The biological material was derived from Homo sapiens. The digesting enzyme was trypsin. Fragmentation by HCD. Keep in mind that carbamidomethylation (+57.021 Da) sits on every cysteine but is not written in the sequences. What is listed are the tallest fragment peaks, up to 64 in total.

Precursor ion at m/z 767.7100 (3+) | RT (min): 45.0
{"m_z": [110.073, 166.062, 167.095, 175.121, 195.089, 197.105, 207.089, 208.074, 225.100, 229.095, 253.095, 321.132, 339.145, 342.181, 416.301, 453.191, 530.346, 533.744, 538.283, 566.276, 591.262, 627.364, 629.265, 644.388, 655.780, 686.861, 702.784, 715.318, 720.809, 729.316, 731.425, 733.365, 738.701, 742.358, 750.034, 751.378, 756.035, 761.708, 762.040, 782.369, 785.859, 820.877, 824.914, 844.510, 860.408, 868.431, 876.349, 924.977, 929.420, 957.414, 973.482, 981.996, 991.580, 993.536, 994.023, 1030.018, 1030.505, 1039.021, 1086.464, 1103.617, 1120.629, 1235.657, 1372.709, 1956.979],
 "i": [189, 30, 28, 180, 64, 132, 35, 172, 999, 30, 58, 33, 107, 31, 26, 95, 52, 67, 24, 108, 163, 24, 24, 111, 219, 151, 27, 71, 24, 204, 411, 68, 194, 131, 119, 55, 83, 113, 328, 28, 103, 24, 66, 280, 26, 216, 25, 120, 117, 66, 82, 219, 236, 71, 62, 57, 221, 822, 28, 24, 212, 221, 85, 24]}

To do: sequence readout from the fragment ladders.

The neutral mass of the precursor (m/z 767.7100, 3+) is 2300.108 Da.

y ladder as read from the C-terminus, with water plus a proton (19.018) as the base:
y1 175.121: +156.103 = R
y3 416.301: +241.180 = maybe K + L/I; order not shown
y4 530.346: +114.045 = N
y5 644.388: +114.042 = N
y6 731.425: +87.037 = S
y7 844.510: +113.085 = L/I
y8 991.580: +147.070 = F
y9 1120.629: +129.049 = E
y10 1235.657: +115.028 = D
y11 1372.709: +137.052 = H
Gap from the last y ion to MH+: 928.41 = an unassigned stretch

b ions read from the N-terminal end; the starting point is a proton (1.007):
b2 225.100: +224.093 = maybe H + S; order not shown
b3 339.145: +114.045 = N
b4 453.191: +114.046 = N
b5 566.276: +113.085 = L/I
b 929.420: +363.144 = an unassigned stretch

The steps fix {224.093}NNL{363.144}HDEFLSNN{241.180}R, where a mass stands for residues that they leave open. L = Leu or Ile.

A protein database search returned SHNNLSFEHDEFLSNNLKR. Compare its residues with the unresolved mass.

SH accounts for the 224.093 gap (calc. 224.091).
SFE accounts for the 363.144 gap (calc. 363.143).
LK accounts for the 241.180 gap (calc. 241.179).
Peptide mass: 2300.093 Da (calculated).

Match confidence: 0.99
Ion assignments: 110.073 is imm. H; 175.121 is y1; 197.105 is a2; 207.089 is b2-H2O; 225.100 is b2; 229.095 is NN internal; 253.095 is HD internal; 321.132 is b3-H2O; 339.145 is b3; 342.181 is NNL internal; 416.301 is y3; 453.191 is b4; 530.346 is y4; 533.744 is b9^2; 538.283 is a5; 566.276 is b5; 591.262 is b10^2; 627.364 is y5-NH3; 644.388 is y5; 655.780 is b11^2; 686.861 is y11^2; 720.809 is b12-NH3^2; 729.316 is b12^2; 731.425 is y6; 738.701 is y18^3; 751.378 is y12^2; 761.708 is p-H2O^3; 762.040 is p-NH3^3; 782.369 is b7-H2O; 785.859 is b13^2; 824.914 is y13^2; 844.510 is y7; 868.431 is y14^2; 924.977 is y15^2; 929.420 is b8; 973.482 is y16-NH3^2; 981.996 is y16^2; 991.580 is y8; 1030.018 is y17-H2O^2; 1030.505 is y17-NH3^2; 1039.021 is y17^2; 1120.629 is y9; 1235.657 is y10; 1372.709 is y11